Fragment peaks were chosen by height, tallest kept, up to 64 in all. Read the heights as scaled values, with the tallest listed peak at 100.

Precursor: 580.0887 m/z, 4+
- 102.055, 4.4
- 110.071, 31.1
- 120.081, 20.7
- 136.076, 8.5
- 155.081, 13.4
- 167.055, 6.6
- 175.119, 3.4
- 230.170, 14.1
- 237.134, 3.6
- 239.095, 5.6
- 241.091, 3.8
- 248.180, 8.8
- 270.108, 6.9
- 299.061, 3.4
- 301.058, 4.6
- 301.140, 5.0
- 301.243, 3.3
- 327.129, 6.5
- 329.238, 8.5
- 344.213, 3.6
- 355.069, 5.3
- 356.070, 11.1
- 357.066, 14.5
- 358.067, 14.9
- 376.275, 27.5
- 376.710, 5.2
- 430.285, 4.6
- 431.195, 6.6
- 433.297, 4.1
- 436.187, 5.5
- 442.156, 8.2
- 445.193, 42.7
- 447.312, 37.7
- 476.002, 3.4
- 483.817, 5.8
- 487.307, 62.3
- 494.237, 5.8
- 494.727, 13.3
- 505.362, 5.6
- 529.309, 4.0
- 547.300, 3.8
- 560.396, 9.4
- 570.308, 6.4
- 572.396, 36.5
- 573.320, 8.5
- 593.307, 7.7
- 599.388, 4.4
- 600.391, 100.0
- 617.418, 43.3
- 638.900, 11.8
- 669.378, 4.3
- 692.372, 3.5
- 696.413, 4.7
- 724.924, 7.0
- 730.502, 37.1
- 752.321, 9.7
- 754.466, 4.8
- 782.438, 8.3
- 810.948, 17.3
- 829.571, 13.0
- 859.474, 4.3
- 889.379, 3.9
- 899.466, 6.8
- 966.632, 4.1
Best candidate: (tmt)-VTGLPGN(deam)GDGGPVHVLGIAK(tmt)
Probability correct: 0.98
Next best: none
Monoisotopic mass: 2316.3207 Da | Cleavages seen: 16 of 19 | Protein: Arginine biosynthesis bifunctional protein ArgJ (argJ, A0ABX6NF04) | Protein positions: 157-176 | Order not fixed by the main ion series: G10-V13
Fragment assignments:
H immonium: 110.071
internal PG: 155.081
intact tag: 230.170
internal VH: 237.134
internal PGN(deam): 270.108
a1: 301.243
internal PGN(deam)G: 327.129
b1: 329.238
y1: 376.275
b2: 430.285
internal PGN(deam)GD: 442.156
y2: 447.312
y7²⁺: 483.817
b3: 487.307
y3: 560.396
a4: 572.396
y16³⁺: 573.320
b4: 600.391
y4: 617.418
y11²⁺: 638.900
y12²⁺: 696.413
y13²⁺: 724.924
y5: 730.502
b6: 754.466
y14²⁺: 782.438
y15²⁺: 810.948
y6: 829.571
y16²⁺: 859.474
y7: 966.632

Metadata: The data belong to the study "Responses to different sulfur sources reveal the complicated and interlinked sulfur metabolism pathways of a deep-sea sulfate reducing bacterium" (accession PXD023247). Sample organism: Oceanidesulfovibrio marinus. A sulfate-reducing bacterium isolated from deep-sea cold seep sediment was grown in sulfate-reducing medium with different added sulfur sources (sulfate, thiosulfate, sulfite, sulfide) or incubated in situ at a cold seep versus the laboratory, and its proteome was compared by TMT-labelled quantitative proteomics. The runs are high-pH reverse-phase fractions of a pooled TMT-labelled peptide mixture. Recorded for this sample: run type: fraction series; strain: CS1; material: cells. Protease for the digest: trypsin. Instrument and fragmentation method: Q Exactive Plus, HCD.